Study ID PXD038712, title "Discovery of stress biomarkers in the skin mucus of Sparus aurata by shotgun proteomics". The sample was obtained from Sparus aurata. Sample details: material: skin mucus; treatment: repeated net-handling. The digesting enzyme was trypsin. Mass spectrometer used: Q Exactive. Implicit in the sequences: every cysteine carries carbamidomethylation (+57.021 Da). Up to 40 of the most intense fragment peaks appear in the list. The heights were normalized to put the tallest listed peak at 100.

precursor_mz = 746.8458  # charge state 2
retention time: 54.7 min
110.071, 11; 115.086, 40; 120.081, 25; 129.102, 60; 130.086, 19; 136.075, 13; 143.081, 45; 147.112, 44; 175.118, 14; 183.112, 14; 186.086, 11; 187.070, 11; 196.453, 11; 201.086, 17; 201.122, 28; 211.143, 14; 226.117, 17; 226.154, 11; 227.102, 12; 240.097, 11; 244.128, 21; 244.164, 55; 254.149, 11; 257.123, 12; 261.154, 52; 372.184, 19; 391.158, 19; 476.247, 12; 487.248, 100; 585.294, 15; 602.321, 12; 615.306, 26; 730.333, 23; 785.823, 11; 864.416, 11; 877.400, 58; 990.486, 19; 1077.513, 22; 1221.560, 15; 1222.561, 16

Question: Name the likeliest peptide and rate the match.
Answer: AAEGSSIFDGAPENK - 99%

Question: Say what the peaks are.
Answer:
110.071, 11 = none; 115.086, 40 = a2+; 120.081, 25 = imm(F); 129.102, 60 = y1-H2O+; 130.086, 19 = y1-NH3+; 136.075, 13 = none; 143.081, 45 = b2+; 147.112, 44 = y1+; 175.118, 14 = none; 183.112, 14 = int. SI-H2O; 186.086, 11 = none; 187.070, 11 = int. EG; 196.453, 11 = none; 201.086, 17 = int. AE; 201.122, 28 = int. SI; 211.143, 14 = none; 226.117, 17 = int. GAP; 226.154, 11 = none; 227.102, 12 = int. PE; 240.097, 11 = none; 244.128, 21 = a3+; 244.164, 55 = none; 254.149, 11 = none; 257.123, 12 = none; 261.154, 52 = y2+; 372.184, 19 = y3-H2O+; 391.158, 19 = int. FDGA; 476.247, 12 = none; 487.248, 100 = y4+; 585.294, 15 = none; 602.321, 12 = none; 615.306, 26 = y6+; 730.333, 23 = y7+; 785.823, 11 = none; 864.416, 11 = none; 877.400, 58 = y8+; 990.486, 19 = y9+; 1077.513, 22 = y10+; 1221.560, 15 = y12+; 1222.561, 16 = y12+ isotope

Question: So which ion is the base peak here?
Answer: The peak at m/z 487.248 comes from y4+, that is, the last 4 residues (PENK), charge 1+.

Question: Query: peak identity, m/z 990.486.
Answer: m/z 990.486 = y9+; the last 9 residues (IFDGAPENK), charge 1+.

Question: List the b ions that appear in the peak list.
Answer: b2.

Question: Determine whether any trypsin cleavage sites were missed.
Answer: Count: 0.